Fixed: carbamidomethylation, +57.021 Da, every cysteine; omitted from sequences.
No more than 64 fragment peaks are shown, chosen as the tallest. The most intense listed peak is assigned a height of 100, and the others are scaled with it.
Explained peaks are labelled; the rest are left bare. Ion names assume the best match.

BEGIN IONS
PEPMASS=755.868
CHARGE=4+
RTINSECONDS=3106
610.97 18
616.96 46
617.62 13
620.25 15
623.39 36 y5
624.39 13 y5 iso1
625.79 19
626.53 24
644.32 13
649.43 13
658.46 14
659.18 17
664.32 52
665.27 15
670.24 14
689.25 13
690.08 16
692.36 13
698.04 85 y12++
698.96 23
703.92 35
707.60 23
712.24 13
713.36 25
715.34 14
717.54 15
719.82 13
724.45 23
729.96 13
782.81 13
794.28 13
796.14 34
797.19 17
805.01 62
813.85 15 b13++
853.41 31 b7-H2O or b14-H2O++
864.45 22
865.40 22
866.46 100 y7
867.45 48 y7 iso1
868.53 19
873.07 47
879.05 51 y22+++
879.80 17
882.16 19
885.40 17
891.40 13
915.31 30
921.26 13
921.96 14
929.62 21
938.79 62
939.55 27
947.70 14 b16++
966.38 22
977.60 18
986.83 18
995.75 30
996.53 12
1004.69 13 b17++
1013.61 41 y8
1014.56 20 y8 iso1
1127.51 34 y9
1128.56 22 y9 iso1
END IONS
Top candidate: EEKPEEEIFKEHTPGINFDQYEAIK (0.90)
Elemental formula: C136H202N32O46
Calculated monoisotopic mass: 3019.4451 Da
Matched intensity: 32%
Backbone bonds with an ion: 6 of 24
Source protein: Probable eukaryotic initiation factor 4A (TCDM_00483, V5BS80)
Organism: Trypanosoma cruzi
Measured neutral mass: 3019.443 Da
Order not fixed by the main ion series: E1-K3, P4-T13, P14-I16, D19-Q20, Y21-K25

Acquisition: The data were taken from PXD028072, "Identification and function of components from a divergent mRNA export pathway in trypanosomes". In terms of species, the sample is from Trypanosoma cruzi Dm28c. Digestion was done with trypsin. Data acquired on LTQ Orbitrap XL ETD. Low-resolution MS/MS; allow 0.5 m/z on fragment masses.